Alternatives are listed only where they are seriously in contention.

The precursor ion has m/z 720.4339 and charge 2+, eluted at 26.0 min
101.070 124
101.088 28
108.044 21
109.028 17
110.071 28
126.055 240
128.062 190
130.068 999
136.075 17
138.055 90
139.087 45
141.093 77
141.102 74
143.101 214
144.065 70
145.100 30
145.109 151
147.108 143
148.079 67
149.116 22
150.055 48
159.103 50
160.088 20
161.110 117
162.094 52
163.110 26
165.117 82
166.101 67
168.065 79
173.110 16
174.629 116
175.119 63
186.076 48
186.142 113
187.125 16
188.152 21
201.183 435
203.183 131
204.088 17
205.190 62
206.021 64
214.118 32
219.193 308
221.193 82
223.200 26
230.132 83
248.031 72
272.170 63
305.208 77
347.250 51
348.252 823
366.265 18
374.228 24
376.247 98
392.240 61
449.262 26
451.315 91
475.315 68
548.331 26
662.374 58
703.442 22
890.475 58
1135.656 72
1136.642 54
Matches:
#1 (itraq8)-SGVNVEVK(itraq8): 0.90
PTMs: an iTRAQ 8-plex tag on the N-terminus and an iTRAQ 8-plex tag on K8 | Precursor error: -5.0 ppm | Share of listed intensity explained: 6% | Bonds covered: 6 of 7 | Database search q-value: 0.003 | Neutral mass: 1438.853 Da | Order not fixed by the main ion series: V5-E6
Peak annotations: y1 = 451.315, whole tag = 305.208, b1 = 392.240, b4 = 662.374, b6 = 890.475, b2 = 449.262, b3 = 548.331

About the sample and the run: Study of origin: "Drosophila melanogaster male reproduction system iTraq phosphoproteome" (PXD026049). Origin (species): Drosophila melanogaster. The study asks how Wolbachia (wMel) infection changes the phosphoproteome of the male reproductive system of Drosophila melanogaster, in relation to spermatogenesis. Male reproductive systems from Wolbachia-infected flies and uninfected (Wolbachia-free) flies were compared in three biological replicates each using iTRAQ labelling and phosphopeptide enrichment. Proteolytic enzyme: trypsin. These are HCD spectra acquired on Q Exactive HF.